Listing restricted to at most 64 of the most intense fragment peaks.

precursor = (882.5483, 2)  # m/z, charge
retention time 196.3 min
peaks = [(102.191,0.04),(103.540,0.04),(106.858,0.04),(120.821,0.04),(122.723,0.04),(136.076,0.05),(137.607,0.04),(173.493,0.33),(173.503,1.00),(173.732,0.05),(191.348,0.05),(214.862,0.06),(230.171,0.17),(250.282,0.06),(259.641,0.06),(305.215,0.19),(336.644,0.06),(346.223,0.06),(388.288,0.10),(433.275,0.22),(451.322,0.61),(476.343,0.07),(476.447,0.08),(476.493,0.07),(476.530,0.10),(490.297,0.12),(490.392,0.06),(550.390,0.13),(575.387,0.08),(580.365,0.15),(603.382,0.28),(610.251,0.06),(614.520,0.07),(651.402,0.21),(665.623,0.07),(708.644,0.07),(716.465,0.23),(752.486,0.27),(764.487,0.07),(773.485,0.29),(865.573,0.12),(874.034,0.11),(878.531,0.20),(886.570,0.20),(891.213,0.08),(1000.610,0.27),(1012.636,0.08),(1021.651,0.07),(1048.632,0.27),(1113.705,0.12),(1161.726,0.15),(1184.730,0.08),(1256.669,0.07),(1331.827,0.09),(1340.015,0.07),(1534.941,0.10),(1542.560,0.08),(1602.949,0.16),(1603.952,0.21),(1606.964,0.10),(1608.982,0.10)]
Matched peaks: 451.322 y1 +K(+304.21), 580.365 y2 +E, 651.402 y3 +A, 764.487 y4 +I, 878.531 y5 +N, 1048.632 y7 +GI, 1161.726 y8 +L, 1331.827 y10 +GL, 433.275 b1 +(+304.21)-Q, 490.297 b2 +G, 603.382 b3 +L, 716.465 b4 +L, 773.485 b5 +G, 886.570 b6 +I, 1000.610 b7 +N, 1113.705 b8 +I, 1184.730 b9 +A, 575.387 a3, 874.034 parent-NH3(2+), 305.215 whole tag
ID: (+304.21)-QGLLGINIAEK(+304.21) [near certain, 99%]
Mods: a TMTpro tag on the N-terminus and a TMTpro tag on K11
Calculated monoisotopic mass: 1763.0802 Da
Share of listed intensity explained: 46%
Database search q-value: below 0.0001
Taxon: Mus musculus
Order taken from the database: none

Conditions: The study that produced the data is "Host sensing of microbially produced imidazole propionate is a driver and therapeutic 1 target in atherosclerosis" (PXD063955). Species sampled: Mus musculus. The protease used was trypsin. Peptides were fragmented with HCD and the spectra were recorded on Orbitrap Fusion.